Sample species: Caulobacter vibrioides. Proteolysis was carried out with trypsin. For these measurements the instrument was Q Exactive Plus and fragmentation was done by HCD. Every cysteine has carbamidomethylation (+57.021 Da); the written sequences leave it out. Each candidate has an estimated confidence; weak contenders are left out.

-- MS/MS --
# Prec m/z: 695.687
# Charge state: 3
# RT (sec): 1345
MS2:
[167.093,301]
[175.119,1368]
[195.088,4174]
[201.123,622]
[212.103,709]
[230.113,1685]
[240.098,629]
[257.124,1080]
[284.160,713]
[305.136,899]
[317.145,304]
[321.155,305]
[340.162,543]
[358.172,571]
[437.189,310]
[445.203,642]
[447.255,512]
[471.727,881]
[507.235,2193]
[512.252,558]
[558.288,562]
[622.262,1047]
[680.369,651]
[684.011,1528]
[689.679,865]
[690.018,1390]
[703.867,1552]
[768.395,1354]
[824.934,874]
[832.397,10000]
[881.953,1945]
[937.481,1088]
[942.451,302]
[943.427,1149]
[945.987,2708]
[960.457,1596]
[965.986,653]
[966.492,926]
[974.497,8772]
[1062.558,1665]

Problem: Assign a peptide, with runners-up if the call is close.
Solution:
1) HGQNLESTRPGVEIQTYR	firm, 99%

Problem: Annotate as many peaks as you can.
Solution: y17 2+ (974.497) | b2 (195.088) | y16 2+ (945.987) | y15 2+ (881.953) | QT internal (230.113) | y9 (1062.558) | y12 2+ (703.867) | prec-NH3 3+ (690.018) | y1 (175.119) | y13 2+ (768.395) | y16-NH3 2+ (937.481) | y17-NH3 2+ isotope (966.492) | b3-H2O (305.136) | y14 2+ (824.934) | prec-H2O 3+ (689.679) | QT-H2O internal (212.103) | y17-NH3 2+ (965.986) | y5 (680.369) | b9 2+ (512.252) | b6 2+ (340.162) | b4 (437.189) | y2-NH3 (321.155) | a2 (167.093)

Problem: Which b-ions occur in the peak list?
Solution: b2, b4, b6 and b9.